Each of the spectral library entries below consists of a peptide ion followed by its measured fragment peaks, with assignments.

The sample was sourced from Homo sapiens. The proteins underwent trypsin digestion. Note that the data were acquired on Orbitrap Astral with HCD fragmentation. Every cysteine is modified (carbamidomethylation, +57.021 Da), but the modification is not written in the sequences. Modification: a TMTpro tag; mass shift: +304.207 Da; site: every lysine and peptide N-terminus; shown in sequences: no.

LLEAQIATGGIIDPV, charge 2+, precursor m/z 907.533
* 110.071	152
* 120.080	145
* 185.092	134 internal DP-CO
* 200.103	111 internal AQ
* 200.139	87
* 213.087	98 internal DP
* 215.138	831 y2
* 216.099	193 internal TGG
* 228.133	80 internal GGI
* 229.119	71 internal ID
* 230.170	88
* 231.112	86
* 305.214	98 intact tag
* 309.146	92
* 312.153	94 y3-H2O
* 384.174	238
* 400.742	82
* 415.740	95
* 418.300	227 b1
* 426.200	69
* 430.261	247
* 456.241	109
* 464.772	80
* 469.285	70
* 486.806	125
* 528.228	66
* 529.755	69
* 531.379	98 b2
* 547.340	69
* 594.762	89
* 596.854	104
* 599.825	66
* 655.267	69
* 657.751	68
* 660.421	646 b3
* 676.390	68
* 677.500	97
* 686.407	90
* 688.566	80
* 728.956	107
* 731.462	254 b4
* 743.932	131
* 761.388	74
* 809.878	71
* 829.007	103
* 831.522	69 a5
* 841.515	72 b5-H2O
* 843.449	171
* 850.956	95
* 858.010	66
* 859.519	999 b5
* 886.032	75
* 891.477	134
* 894.468	76
* 929.539	127
* 947.536	90
* 972.601	254 b6
* 987.900	87
* 1033.295	90
* 1043.650	162 b7
* 1071.101	133
* 1079.562	78
* 1371.817	104 b11
* 1571.392	118
Confidence: 0.99

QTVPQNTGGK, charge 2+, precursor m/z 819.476
* 110.071	117
* 111.051	72
* 157.096	104
* 185.093	67
* 230.170	147
* 232.176	76
* 258.120	103
* 261.156	88
* 278.160	64
* 304.213	58
* 305.212	127 intact tag
* 376.288	159
* 433.273	377 b1
* 451.318	149 y1
* 460.267	60
* 461.281	205
* 490.293	82
* 506.244	76
* 506.326	74 a2
* 508.340	84 y2
* 516.312	115 b2-H2O
* 518.270	58
* 519.335	105
* 530.262	65
* 532.465	95
* 534.320	590 b2
* 565.365	101 y3
* 605.395	377 a3
* 615.242	79
* 615.376	281 b3-H2O
* 622.389	72
* 630.801	167
* 633.398	335 b3
* 661.411	147
* 666.405	240 y4
* 667.779	102
* 676.391	71
* 705.407	75
* 720.423	63
* 773.458	107
* 774.388	80
* 777.455	151
* 780.447	87 y5
* 798.456	188
* 802.512	109
* 829.462	114
* 844.458	213
* 845.425	104
* 855.469	63
* 871.459	64
* 928.546	82
* 946.386	99
* 972.558	65 b6
* 976.517	111
* 1005.562	999 y7
* 1304.715	116
* 1333.756	71
* 1408.723	62
* 1417.768	115
* 1463.811	248
* 1476.798	131
* 1477.809	296
* 1483.762	103
* 1974.421	140
Confidence: 0.99

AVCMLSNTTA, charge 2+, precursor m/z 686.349
* 110.072	94
* 175.108	146 internal TT-CO
* 185.091	145 internal TT-H2O
* 191.102	133 y2
* 198.087	40 internal NT-H2O
* 201.123	57 internal LS
* 202.082	71 internal SN
* 203.101	91 internal TT
* 216.097	145 internal NT
* 229.159	39
* 230.114	63
* 238.162	49
* 256.140	42
* 264.084	40
* 267.109	39
* 268.093	91
* 274.139	79 y3-H2O
* 285.120	184 internal SNT-H2O
* 286.101	42
* 292.150	46 y3
* 296.191	50
* 303.128	54 internal SNT
* 305.215	74 intact tag
* 318.178	348
* 329.184	43
* 348.256	179 a1
* 359.157	50
* 376.251	382 b1
* 405.161	39 internal CML
* 474.318	45
* 475.319	509 b2
* 483.759	42
* 528.278	40
* 544.344	135
* 591.301	181
* 607.354	116 a3
* 632.820	162
* 634.353	62
* 635.349	999 b3
* 644.031	52
* 653.408	77
* 666.373	44
* 668.337	51
* 672.179	103
* 674.853	83
* 675.382	113
* 677.341	125 precursor-H2O++
* 693.058	44
* 738.397	103 a4
* 756.401	84
* 766.393	969 b4
* 775.449	51
* 820.450	48
* 830.974	71
* 851.476	115 a5
* 872.046	59
* 879.473	423 b5
* 965.427	79
* 966.505	51 b6
* 996.035	40
* 1058.590	45
* 1080.542	59 b7
* 1087.907	98
* 1181.601	62 b8
Confidence: 0.99

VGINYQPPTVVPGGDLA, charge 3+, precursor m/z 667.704
* 120.081	240
* 136.076	730 imm. Y
* 155.082	199
* 169.132	148
* 181.097	106
* 197.128	130
* 203.138	125 y2
* 212.102	177 internal PGG
* 230.170	157
* 270.180	87
* 274.188	128
* 278.149	194 internal PPT-H2O
* 280.164	80 internal PTV-H2O
* 281.125	80
* 296.159	179 internal PPT
* 298.174	169 internal PTV
* 323.223	137
* 327.129	941 internal PGGD
* 351.199	109
* 367.232	258
* 376.287	140 a1
* 377.217	292
* 388.287	115
* 395.228	649 internal PPTV
* 404.280	268 b1
* 426.253	80
* 440.212	143 internal PGGDL
* 451.320	568
* 452.181	83
* 460.314	79
* 461.305	532 b2
* 466.300	461
* 481.277	117
* 494.296	766 internal PPTVV
* 511.249	101 y6-H2O
* 529.260	436 y6
* 546.394	88 a3
* 551.968	76
* 558.574	94
* 574.389	399 b3
* 588.326	110
* 591.351	82 internal PPTVVP
* 626.355	101
* 648.387	95
* 674.321	100
* 688.432	798 b4
* 733.334	91
* 736.924	79
* 794.885	96
* 820.417	564
* 823.497	202 a5
* 832.163	104
* 837.470	76
* 841.396	82
* 851.493	302 b5
* 868.523	285
* 880.149	82
* 914.111	83
* 934.295	86
* 951.567	173
* 962.520	85 b6-NH3
* 979.550	999 b6
* 1022.546	156 y11
* 1084.395	109
Confidence: 0.99

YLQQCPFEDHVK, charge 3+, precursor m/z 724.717
* 110.071	528 imm. H
* 146.091	56
* 209.139	103
* 217.133	199 internal PF-CO
* 226.118	80
* 227.101	127
* 230.170	189
* 233.180	94
* 240.098	103
* 245.129	84 internal PF
* 256.129	209
* 305.215	194 intact tag
* 323.225	127
* 324.156	140
* 327.165	140
* 338.717	152
* 344.226	77 y3++
* 355.213	130
* 370.209	68 internal LQQ
* 388.285	96
* 401.739	78 y4++
* 440.279	114 a1
* 450.316	56
* 451.319	999 y1
* 453.273	57
* 468.275	576 b1
* 489.197	147 internal PFED
* 499.256	69
* 501.798	94
* 519.345	165
* 532.331	78
* 550.389	459 y2
* 553.367	68 a2
* 554.277	58
* 581.360	467 b2
* 588.319	145 y7++
* 602.380	98
* 620.392	376
* 626.255	57 internal PFEDH
* 638.836	63
* 654.570	112
* 667.375	64
* 668.345	105 y8++
* 676.433	475
* 681.427	115 a3
* 687.445	302 y3
* 709.420	545 b3
* 762.704	71
* 787.885	122 y10-NH3++
* 802.477	75 y4
* 836.480	71
* 837.480	397 b4
* 850.199	78
* 915.519	59
* 943.544	172
* 969.515	85 a5
* 997.511	293 b5
* 1002.597	102
* 1005.998	55
* 1079.913	60
* 1175.636	151 y7
* 1286.676	64
* 1293.716	66
* 1485.696	164 b9
Confidence: 0.99